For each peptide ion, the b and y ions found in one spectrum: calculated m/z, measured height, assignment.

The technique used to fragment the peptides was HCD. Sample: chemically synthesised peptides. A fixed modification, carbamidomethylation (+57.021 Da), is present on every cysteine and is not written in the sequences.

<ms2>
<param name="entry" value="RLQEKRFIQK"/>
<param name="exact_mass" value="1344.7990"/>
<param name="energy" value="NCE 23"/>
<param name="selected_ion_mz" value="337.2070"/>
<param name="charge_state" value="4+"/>
<mz>147.113 270.192 346.216 398.251 400.572 410.264 474.785 536.325</mz>
<int>250 1000 250 500 750 500 750 500</int>
<ann>"y1" "b2" "y5++" "b3" "b9+++" "y6++" "y7++" "b8++"</ann>
</ms2>

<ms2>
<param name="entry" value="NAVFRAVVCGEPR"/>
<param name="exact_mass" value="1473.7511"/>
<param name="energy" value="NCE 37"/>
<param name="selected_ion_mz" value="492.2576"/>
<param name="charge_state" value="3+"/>
<mz>175.119 186.087 272.172 285.156 309.637 330.185 401.214 458.236 522.274 588.325 595.809 618.266 645.343 650.827 659.362 680.861 717.335 758.431 816.403 887.440</mz>
<int>350 200 1000 90 30 30 30 260 60 30 500 480 490 20 80 130 210 70 60 120</int>
<ann>"y1" "b2" "y2" "b3" "y5++" "b6++" "y3" "y4" "y9++" "b5" "y10++" "y5" "y11++" "b12++" "b6" "y12++" "y6" "b7" "y7" "y8"</ann>
</ms2>

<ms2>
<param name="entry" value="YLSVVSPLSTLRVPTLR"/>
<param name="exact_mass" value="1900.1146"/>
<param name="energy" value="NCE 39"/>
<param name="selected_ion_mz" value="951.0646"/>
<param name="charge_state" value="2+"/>
<mz>175.119 277.155 288.203 364.187 463.255 486.303 585.372 626.890 670.406 719.941 812.991 1252.774 1316.757 1339.806 1438.874</mz>
<int>929 1000 91 899 81 384 182 91 81 81 111 91 71 101 71</int>
<ann>"y1" "b2" "y2" "b3" "b4" "y4" "y5" "y11++" "y12++" "y13++" "y15++" "y11" "b12" "y12" "y13"</ann>
</ms2>

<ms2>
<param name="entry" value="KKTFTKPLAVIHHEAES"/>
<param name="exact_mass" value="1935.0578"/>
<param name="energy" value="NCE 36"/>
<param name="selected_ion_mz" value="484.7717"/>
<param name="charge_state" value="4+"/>
<mz>106.050 129.102 235.092 257.197 358.245 367.732 416.258 472.800 501.305 505.313 508.319 544.319 557.853 567.998 572.231 601.812 606.361 614.395 682.924 709.290 734.456</mz>
<int>600 1000 10 100 30 40 20 40 50 30 60 120 40 50 10 20 70 20 80 10 50</int>
<ann>"y1" "b2++" "y2" "b2" "b3" "b6++" "b7++" "b8++" "b13+++" "b4" "b9++" "b14+++" "b10++" "b15+++" "y5" "y11++" "b5" "b11++" "b12++" "y6" "b6"</ann>
</ms2>

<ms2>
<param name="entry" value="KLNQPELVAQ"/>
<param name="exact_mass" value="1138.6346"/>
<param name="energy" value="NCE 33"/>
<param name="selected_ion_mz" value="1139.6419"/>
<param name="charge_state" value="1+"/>
<mz>147.076 218.114 242.186 317.182 430.266 484.288 581.341 656.361 710.383 784.420 823.467 898.463 922.536 993.573</mz>
<int>70 90 60 40 40 430 100 720 330 50 680 20 1000 460</int>
<ann>"y1" "y2" "b2" "y3" "y4" "b4" "b5" "y6" "b6" "y7" "b7" "y8" "b8" "b9"</ann>
</ms2>

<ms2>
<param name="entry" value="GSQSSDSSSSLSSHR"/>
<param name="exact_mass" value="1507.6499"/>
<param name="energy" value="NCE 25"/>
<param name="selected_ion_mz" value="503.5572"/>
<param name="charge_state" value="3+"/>
<mz>145.061 175.119 243.625 273.119 343.683 360.151 387.199 399.210 430.715 474.231 486.242 531.744 575.260 599.326 618.776 682.805 686.358 773.390 860.422 947.454</mz>
<int>100 40 10 30 20 50 50 40 50 130 130 120 370 50 1000 200 60 60 20 20</int>
<ann>"b2" "y1" "y4++" "b3" "y6++" "b4" "y7++" "y3" "y8++" "y9++" "y4" "y10++" "y11++" "y5" "y12++" "y13++" "y6" "y7" "y8" "y9"</ann>
</ms2>

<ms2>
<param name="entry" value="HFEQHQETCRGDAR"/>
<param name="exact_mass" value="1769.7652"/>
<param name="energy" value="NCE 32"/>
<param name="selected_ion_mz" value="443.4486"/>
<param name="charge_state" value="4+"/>
<mz>175.119 246.156 285.135 361.183 364.833 367.672 404.180 410.520 414.177 418.204 482.717 542.236 545.243 546.746 615.276 679.295</mz>
<int>390 1000 420 90 160 120 110 150 150 450 540 310 240 900 350 210</int>
<ann>"y1" "y2" "b2" "y3" "y9+++" "y6++" "b6++" "y10+++" "b3" "y4" "y8++" "b4" "y13+++" "y9++" "y10++" "b5"</ann>
</ms2>

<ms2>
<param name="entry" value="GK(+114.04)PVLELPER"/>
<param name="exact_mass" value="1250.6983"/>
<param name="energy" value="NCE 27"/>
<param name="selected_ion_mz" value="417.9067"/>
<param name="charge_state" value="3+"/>
<mz>175.119 201.111 257.653 300.167 304.162 305.190 369.711 397.219 401.214 476.777 496.288 514.298 609.372 643.341 738.414 756.425 851.499 855.493</mz>
<int>130 220 40 80 50 30 30 20 1000 40 240 330 180 330 380 120 20 20</int>
<ann>"y1" "y3++" "y4++" "b2" "y2" "b5++" "b6++" "b3" "y3" "y8++" "b4" "y4" "b5" "y5" "b6" "y6" "b7" "y7"</ann>
</ms2>

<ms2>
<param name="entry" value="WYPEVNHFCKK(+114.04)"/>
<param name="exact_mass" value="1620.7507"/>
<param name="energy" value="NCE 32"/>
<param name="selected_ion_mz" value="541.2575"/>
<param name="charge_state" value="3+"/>
<mz>350.150 389.251 417.208 474.229 523.764 549.281 588.285 636.811 696.350 718.343 833.409 947.452 1046.520 1175.563</mz>
<int>40 60 40 40 90 150 90 1000 160 90 110 100 80 40</int>
<ann>"b2" "y2" "y5++" "y6++" "y7++" "y3" "y8++" "y9++" "y4" "y10++" "y5" "y6" "y7" "y8"</ann>
</ms2>

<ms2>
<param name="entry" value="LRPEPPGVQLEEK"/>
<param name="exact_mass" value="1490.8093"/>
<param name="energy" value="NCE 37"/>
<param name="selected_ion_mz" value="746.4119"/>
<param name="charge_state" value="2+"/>
<mz>147.113 270.192 276.155 345.700 367.245 374.211 405.198 423.745 450.245 487.775 496.288 498.772 518.282 544.317 593.341 611.819 646.341 689.870 745.409 747.415 802.430 846.483 899.483 974.542 996.536 1087.626 1216.668 1222.631 1345.711</mz>
<int>479 458 469 21 21 146 156 312 42 281 1000 125 240 135 167 10 115 10 10 812 83 865 146 917 698 219 490 125 146</int>
<ann>"y1" "b2" "y2" "b6++" "b3" "b7++" "y3" "b8++" "y8++" "b9++" "b4" "y9++" "y4" "b10++" "b5" "y11++" "y5" "y12++" "y6" "b7" "y7" "b8" "y8" "b9" "y9" "b10" "b11" "y11" "b12"</ann>
</ms2>

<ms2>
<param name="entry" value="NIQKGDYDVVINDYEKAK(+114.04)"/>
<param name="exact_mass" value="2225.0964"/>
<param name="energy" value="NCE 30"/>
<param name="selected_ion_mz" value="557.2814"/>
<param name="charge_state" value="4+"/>
<mz>228.134 261.156 332.193 356.193 376.701 434.214 460.288 467.717 491.235 517.251 541.309 547.777 566.785 589.330 597.312 623.327 624.311 632.311 646.846 656.336 704.692 737.862 752.394 819.400 867.421 934.427 981.464 983.481 1033.495 1094.548 1132.563</mz>
<int>570 250 230 80 60 90 380 290 240 210 50 290 90 680 160 60 30 30 30 210 60 30 540 90 730 1000 960 90 450 190 150</int>
<ann>"b2" "y1" "y2" "b3" "y5++" "y6++" "y3" "b8++" "y7++" "b9++" "b5" "y8++" "b10++" "y4" "y9++" "b11++" "y15+++" "b16+++" "y10++" "b6" "y17+++" "b13++" "y5" "b7" "y6" "b8" "y7" "b17++" "b9" "y8" "b10"</ann>
</ms2>